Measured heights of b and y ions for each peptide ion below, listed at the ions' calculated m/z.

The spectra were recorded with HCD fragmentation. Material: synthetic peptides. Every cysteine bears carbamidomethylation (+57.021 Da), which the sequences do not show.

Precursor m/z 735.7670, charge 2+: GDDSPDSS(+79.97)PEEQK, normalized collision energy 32
147.113(0.160) <y(1)>;
173.056(0.260) <b(2)>;
275.171(0.180) <y(2)>;
288.083(0.480) <b(3)>;
375.115(0.390) <b(4)>;
404.214(0.100) <y(3)>;
472.167(0.050) <b(5)>;
533.257(0.050) <y(4)>;
548.713(1.000) <y(9)++>;
587.194(0.050) <b(6)>;
592.229(0.160) <y(10)++>;
630.309(0.620) <y(5)>;
797.308(0.090) <y(6)>;
884.340(0.250) <y(7)>;
999.367(0.300) <y(8)>;
1096.419(0.840) <y(9)>;
1183.451(0.070) <y(10)>

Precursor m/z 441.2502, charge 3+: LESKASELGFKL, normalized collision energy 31
132.102(0.450) <y(1)>;
243.134(0.650) <b(2)>;
260.197(0.970) <y(2)>;
289.189(0.070) <y(5)++>;
330.166(0.050) <b(3)>;
407.265(0.220) <y(3)>;
464.287(1.000) <y(4)>;
496.792(0.250) <y(9)++>;
529.298(0.090) <b(5)>;
540.308(0.790) <y(10)++>;
577.371(0.470) <y(5)>;
595.824(0.990) <b(11)++>;
604.830(0.560) <y(11)++>;
616.330(0.130) <b(6)>;
706.413(0.110) <y(6)>;
745.373(0.360) <b(7)>;
793.445(0.340) <y(7)>;
864.483(0.700) <y(8)>;
915.478(0.060) <b(9)>

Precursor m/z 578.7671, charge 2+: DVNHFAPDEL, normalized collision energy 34
132.102(0.650) <y(1)>;
215.103(0.050) <b(2)>;
261.145(0.050) <y(2)>;
307.140(0.030) <b(5)++>;
329.146(0.030) <b(3)>;
376.171(0.030) <y(3)>;
466.204(0.680) <b(4)>;
473.224(0.250) <y(4)>;
544.261(0.010) <y(5)>;
613.273(0.790) <b(5)>;
684.310(1.000) <b(6)>;
781.363(0.020) <b(7)>;
896.390(0.220) <b(8)>;
1025.432(0.100) <b(9)>

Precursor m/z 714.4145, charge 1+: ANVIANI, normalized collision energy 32
186.087(0.660) <b(2)>;
246.145(0.090) <y(2)>;
285.156(1.000) <b(3)>;
317.182(0.030) <y(3)>;
398.240(0.190) <b(4)>;
430.266(0.030) <y(4)>;
469.277(0.080) <b(5)>;
583.320(0.020) <b(6)>

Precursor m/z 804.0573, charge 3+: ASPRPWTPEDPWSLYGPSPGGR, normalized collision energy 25
159.076(0.010) <b(2)>;
285.653(0.090) <y(6)++>;
386.215(0.110) <y(4)>;
395.696(0.070) <y(8)++>;
412.230(0.020) <b(4)>;
452.238(0.010) <y(9)++>;
569.270(0.020) <b(10)++>;
570.299(0.620) <y(6)>;
617.796(0.100) <b(11)++>;
627.321(1.000) <y(7)>;
637.320(0.180) <y(12)++>;
694.833(0.020) <y(13)++>;
695.362(0.040) <b(6)>;
710.836(0.150) <b(12)++>;
754.352(0.190) <b(13)++>;
790.384(0.800) <y(8)>;
796.410(0.180) <b(7)>;
807.881(0.110) <y(15)++>;
810.894(0.230) <b(14)++>;
858.405(0.010) <y(16)++>;
892.426(0.220) <b(15)++>;
903.468(0.200) <y(9)>;
920.936(0.170) <b(16)++>;
990.500(0.240) <y(10)>;
1012.979(0.020) <b(18)++>;
1022.505(0.080) <b(9)>;
1126.548(0.020) <y(20)++>;
1137.532(0.270) <b(10)>;
1176.580(0.040) <y(11)>;
1273.632(0.050) <y(12)>;
1420.664(0.040) <b(12)>;
1620.781(0.010) <b(14)>

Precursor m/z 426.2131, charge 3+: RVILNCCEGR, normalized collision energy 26
175.119(0.100) <y(1)>;
232.140(0.370) <y(2)>;
256.177(0.130) <b(2)>;
261.110(0.030) <y(4)++>;
298.698(0.050) <b(5)++>;
341.126(0.150) <y(5)++>;
361.183(0.700) <y(3)>;
369.261(1.000) <b(3)>;
378.713(0.100) <b(6)++>;
482.345(0.680) <b(4)>;
521.214(0.640) <y(4)>;
596.388(0.440) <b(5)>;
681.244(0.440) <y(5)>;
756.419(0.050) <b(6)>;
795.287(0.120) <y(6)>

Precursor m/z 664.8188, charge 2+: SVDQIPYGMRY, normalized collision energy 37
187.108(0.260) <b(2)>;
302.135(0.110) <b(3)>;
338.182(0.020) <y(2)>;
393.684(0.020) <y(6)++>;
430.193(0.080) <b(4)>;
469.223(0.010) <y(3)>;
526.244(0.060) <y(4)>;
543.277(0.020) <b(5)>;
689.308(0.060) <y(5)>;
786.360(1.000) <y(6)>;
899.444(0.090) <y(7)>;
1027.503(0.060) <y(8)>;
1142.530(0.090) <y(9)>

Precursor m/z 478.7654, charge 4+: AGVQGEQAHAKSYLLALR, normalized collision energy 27
129.066(0.132) <b(2)>;
175.119(0.105) <y(1)>;
228.134(0.368) <b(3)>;
236.666(0.053) <y(4)++>;
288.203(0.079) <y(2)>;
356.193(0.053) <b(4)>;
359.240(0.421) <y(3)>;
457.602(0.026) <y(12)+++>;
472.324(0.631) <y(4)>;
482.303(0.053) <y(8)++>;
500.616(0.026) <y(13)+++>;
517.821(0.079) <y(9)++>;
518.607(0.026) <b(15)+++>;
519.623(1.000) <y(14)+++>;
542.257(0.053) <b(6)>;
562.309(0.631) <y(15)+++>;
585.408(0.237) <y(5)>;
586.351(0.184) <y(10)++>;
595.332(0.211) <y(16)+++>;
614.339(0.184) <y(17)+++>;
621.870(0.158) <y(11)++>;
685.899(0.158) <y(12)++>;
720.865(0.026) <b(14)++>;
748.472(0.079) <y(6)>;
750.420(0.079) <y(13)++>;
778.931(0.631) <y(14)++>;
835.504(0.105) <y(7)>;
842.960(0.237) <y(15)++>

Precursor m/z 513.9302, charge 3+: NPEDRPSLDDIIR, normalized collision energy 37
175.119(0.560) <y(1)>;
201.147(0.020) <y(3)++>;
212.103(0.040) <b(2)>;
288.203(0.330) <y(2)>;
355.167(0.020) <b(6)++>;
401.287(0.760) <y(3)>;
464.759(0.080) <y(8)++>;
516.314(0.660) <y(4)>;
542.809(0.530) <y(9)++>;
600.323(0.610) <y(10)++>;
631.341(0.780) <y(5)>;
664.844(1.000) <y(11)++>;
713.370(0.290) <y(12)++>;
744.425(0.120) <y(6)>;
796.358(0.020) <b(7)>;
831.457(0.140) <y(7)>